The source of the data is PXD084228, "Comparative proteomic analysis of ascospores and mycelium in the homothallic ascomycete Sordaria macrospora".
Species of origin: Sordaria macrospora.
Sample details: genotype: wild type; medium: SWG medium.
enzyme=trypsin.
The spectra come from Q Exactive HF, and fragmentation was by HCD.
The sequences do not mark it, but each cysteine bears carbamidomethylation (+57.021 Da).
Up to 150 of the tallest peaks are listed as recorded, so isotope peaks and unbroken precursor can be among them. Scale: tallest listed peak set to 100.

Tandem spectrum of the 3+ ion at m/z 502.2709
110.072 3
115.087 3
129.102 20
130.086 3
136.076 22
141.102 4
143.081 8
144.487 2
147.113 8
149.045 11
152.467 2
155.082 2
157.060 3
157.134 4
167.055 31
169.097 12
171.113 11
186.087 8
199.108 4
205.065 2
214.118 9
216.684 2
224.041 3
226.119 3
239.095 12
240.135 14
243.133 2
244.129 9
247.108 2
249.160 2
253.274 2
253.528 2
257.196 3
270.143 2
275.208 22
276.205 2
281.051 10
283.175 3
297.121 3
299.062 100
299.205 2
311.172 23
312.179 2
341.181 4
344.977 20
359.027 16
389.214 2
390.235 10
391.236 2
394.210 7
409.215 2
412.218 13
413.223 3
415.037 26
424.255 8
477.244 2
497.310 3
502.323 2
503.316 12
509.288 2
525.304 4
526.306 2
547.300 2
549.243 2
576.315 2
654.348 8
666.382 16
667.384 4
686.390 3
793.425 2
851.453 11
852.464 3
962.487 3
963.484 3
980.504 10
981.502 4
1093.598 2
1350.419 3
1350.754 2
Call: TPAAAIEGQYIDKK, near certain
Mods: none
Monoisotopic mass: 1503.7933 Da
Precursor mass error: -1.6 ppm
Explained intensity: 43%
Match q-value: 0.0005
Taxon: Sordaria macrospora
Order not fixed by the main ion series: T1-P2, G8-Q9, Y10-I11
Peak assignments:
* 147.113 = y1
* 275.208 = y2
* 390.235 = y3
* 666.382 = y5
* 851.453 = y7
* 980.504 = y8
* 1093.598 = y9
* 547.300 = y9^2+
* 199.108 = b2
* 270.143 = b3
* 341.181 = b4
* 412.218 = b5
* 525.304 = b6
* 654.348 = b7
* 129.102 = y1-H2O
* 130.086 = y1-NH3
* 257.196 = y2-H2O
* 389.214 = y6-NH3^2+
* 962.487 = y8-H2O
* 963.484 = y8-NH3
* 394.210 = b5-H2O
* 171.113 = a2
* 497.310 = a6
* 214.118 = int(AAA)
* 240.135 = int(PAA)
* 311.172 = int(PAAA)
* 424.255 = int(PAAAI)
* 136.076 = Imm-Y
* 391.236 = y3 isotope
* 413.223 = b5 isotope
* 526.306 = b6 isotope
* 667.384 = y5 isotope
* 852.464 = y7 isotope
* 981.502 = y8 isotope